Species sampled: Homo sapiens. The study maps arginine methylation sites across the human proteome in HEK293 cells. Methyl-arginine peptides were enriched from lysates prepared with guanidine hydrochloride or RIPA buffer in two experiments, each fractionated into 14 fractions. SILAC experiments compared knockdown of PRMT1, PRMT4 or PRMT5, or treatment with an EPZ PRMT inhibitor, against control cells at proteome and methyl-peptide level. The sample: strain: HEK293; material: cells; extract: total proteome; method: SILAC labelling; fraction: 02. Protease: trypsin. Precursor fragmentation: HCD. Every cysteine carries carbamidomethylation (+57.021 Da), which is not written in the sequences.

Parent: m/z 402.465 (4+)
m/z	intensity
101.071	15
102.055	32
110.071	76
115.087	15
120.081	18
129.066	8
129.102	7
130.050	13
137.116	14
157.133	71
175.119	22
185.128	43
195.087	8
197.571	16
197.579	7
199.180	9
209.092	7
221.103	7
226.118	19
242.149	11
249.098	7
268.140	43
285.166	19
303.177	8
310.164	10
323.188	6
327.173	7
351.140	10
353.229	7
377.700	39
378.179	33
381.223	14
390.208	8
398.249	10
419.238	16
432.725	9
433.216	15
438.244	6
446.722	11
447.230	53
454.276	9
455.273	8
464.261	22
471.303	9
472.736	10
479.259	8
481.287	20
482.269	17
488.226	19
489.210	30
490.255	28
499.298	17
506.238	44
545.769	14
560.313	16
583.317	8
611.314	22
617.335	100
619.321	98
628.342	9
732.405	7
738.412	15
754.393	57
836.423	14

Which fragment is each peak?
175.119  y1 +R
303.177  y2 +Q
390.208  y3 +S
447.230  y4 +G
560.313  y5 +L
617.335  y6 +G
754.393  y7 +H
377.700  y7++
490.255  y9++ +PQ
327.173  y9+++
285.166  b2 +QR
398.249  b3 +L
499.298  b4 +T
628.342  b5 +E
432.725  y8-H2O++
433.216  y8-NH3++
545.769  y10-H2O++
268.140  b2-NH3
381.223  b3-NH3
481.287  b4-H2O
482.269  b4-NH3
611.314  b5-NH3
836.423  b7-NH3
101.071  a1
471.303  a4
195.087  int. HG
226.118  int. PQ
102.055  imm. E
110.071  imm. H

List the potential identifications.
QRLTEPQHGLGSQR
Posterior probability: 99%
Other possibilities: none

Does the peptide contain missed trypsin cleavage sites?
1: after R2.

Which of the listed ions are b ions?
b2, b3, b4 and b5.